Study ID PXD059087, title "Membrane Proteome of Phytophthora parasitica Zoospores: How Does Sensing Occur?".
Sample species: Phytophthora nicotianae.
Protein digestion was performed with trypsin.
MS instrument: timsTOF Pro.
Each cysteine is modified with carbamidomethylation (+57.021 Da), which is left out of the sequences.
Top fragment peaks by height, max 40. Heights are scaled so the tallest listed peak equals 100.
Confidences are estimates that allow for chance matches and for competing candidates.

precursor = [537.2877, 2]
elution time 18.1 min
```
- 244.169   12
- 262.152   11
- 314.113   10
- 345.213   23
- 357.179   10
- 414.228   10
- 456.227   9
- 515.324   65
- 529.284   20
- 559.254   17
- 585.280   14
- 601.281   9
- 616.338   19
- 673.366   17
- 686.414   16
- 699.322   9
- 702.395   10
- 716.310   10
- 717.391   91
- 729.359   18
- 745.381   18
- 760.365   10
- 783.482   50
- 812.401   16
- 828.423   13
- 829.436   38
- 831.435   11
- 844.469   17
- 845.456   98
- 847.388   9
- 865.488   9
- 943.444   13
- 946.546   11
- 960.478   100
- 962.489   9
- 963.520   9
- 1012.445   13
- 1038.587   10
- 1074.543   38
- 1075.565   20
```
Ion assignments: y2+ +PK 244.169, y3+ +T 345.213, y5+ +GI 515.324, y6+ +W(+15.99) 717.391, y7+ +Q 845.456, y8+ +D 960.478, b3+ +LDQ 357.179, b4+ +W(+15.99) 559.254, b6+ +GI 729.359, y7-NH3+ 828.423, y7-H2O++ 414.228, y8-NH3+ 943.444, b7-H2O+ 812.401
Peptide: LDQW(+15.99)GITPK (prob. 0.90)
Chemical formula: C49H76N12O15; Calculated mass: 1072.5553 Da; Intensity explained: 53%; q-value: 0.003; Precursor neutral mass: 1072.561 Da; Stretches of unproven order: G5-I6, P8-K9